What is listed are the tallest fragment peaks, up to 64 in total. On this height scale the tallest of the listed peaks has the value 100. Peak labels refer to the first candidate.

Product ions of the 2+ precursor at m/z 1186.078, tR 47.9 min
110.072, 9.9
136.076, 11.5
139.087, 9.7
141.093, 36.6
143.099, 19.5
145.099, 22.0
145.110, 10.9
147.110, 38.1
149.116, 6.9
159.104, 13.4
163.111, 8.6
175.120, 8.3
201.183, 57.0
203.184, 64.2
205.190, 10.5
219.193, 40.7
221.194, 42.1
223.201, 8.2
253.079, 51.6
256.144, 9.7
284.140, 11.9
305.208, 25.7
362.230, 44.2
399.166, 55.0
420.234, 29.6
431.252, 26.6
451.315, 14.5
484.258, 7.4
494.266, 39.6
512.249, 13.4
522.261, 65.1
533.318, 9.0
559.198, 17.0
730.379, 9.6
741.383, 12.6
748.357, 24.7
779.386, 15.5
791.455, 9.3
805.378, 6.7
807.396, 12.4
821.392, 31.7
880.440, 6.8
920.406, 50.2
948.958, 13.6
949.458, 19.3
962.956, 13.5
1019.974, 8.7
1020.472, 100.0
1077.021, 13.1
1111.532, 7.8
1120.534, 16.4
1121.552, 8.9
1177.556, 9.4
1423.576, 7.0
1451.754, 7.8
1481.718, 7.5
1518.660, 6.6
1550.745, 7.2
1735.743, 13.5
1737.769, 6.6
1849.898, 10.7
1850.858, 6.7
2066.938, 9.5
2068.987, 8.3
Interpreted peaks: y6 730.38 | y9 +K(itraq8)EC(cam) 1451.75 | y13 1849.90 | b1 +(itraq8)-G 362.23 | b2 +C(cam) 522.26 | b4 +PE 748.36 | b5 +G 805.38 | b6 +D 920.41 | b8++ +K(itraq8)E 741.38 | b9++ +C(cam) 821.39 | b11++ +PW 962.96 | b12++ +D 1020.47 | b13++ +I 1077.02 | b14++ +S 1120.53 | b14-H2O++ 1111.53 | a2 494.27 | precursor-NH3++ 1177.56 | internal-PWD 399.17 | internal-PWDI 512.25 | internal-C(cam)PWD 559.20
Possible identities:
* (itraq8)-GC(cam)PEGDK(itraq8)EC(cam)PWDISL (99%)
Formula: C88[13C]14H159N25[15N]2O33S2 | Calculated monoisotopic mass: 2370.1445 Da | Intensity explained: 42% | Bond coverage: 11 of 14 | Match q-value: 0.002 | Protein: Collagen alpha-1(XVI) chain (C7M84_023330, A0A3R7PV40) | Organism: Penaeus vannamei | Measured neutral mass: 2370.141 Da | Order not shown by the fragments: P3-E4, K7-E8, P10-W11

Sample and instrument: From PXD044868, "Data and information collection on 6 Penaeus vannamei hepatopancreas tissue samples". Organism(s): Penaeus vannamei. The sample: material: hepatopancreas; treatment: white spot syndrome virus infection; time: 12 h post infection. The proteins were cleaved with trypsin. Data acquired on Q Exactive HF.